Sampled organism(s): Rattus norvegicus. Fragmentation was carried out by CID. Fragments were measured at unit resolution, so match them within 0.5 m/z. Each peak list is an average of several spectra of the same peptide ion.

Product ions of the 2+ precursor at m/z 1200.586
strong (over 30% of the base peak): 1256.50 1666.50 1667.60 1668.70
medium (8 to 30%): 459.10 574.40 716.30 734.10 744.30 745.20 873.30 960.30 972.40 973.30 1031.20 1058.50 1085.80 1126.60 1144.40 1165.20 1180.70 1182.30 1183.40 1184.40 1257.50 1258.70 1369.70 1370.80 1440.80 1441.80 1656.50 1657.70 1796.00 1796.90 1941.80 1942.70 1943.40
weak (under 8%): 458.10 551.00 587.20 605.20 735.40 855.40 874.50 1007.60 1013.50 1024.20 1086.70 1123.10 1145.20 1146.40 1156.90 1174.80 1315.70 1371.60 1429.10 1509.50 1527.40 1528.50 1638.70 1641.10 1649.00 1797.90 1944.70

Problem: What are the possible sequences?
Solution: {"PGMTAFEPEALGNLVEGLDFHR": 0.99}

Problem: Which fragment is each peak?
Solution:
  458.10 b5
  459.10 y3
  574.40 y4
  587.20 b6-18
  605.20 b6
  716.30 b7-18
  734.10 b7
  744.30 y6
  745.20 y6+i
  855.40 y7-18
  873.30 y7
  960.30 b9
  972.40 y8
  973.30 y8+i
  1007.60 y18^2
  1013.50 b10-18
  1031.20 b10
  1126.60 b11-18
  1144.40 b11
  1183.40 b12-18
  1184.40 b12-18+i
  1256.50 y11
  1257.50 y11+i
  1315.70 b13
  1369.70 y12
  1370.80 y12+i
  1440.80 y13
  1441.80 y13+i
  1509.50 b15-18
  1638.70 b16-18
  1656.50 b16
  1657.70 b16+i
  1666.50 y15
  1667.60 y15+i
  1796.00 y16
  1796.90 y16+i
  1941.80 b19
  1942.70 y17

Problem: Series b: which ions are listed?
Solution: b5, b6, b7, b9, b10, b11, b13, b16 and b19.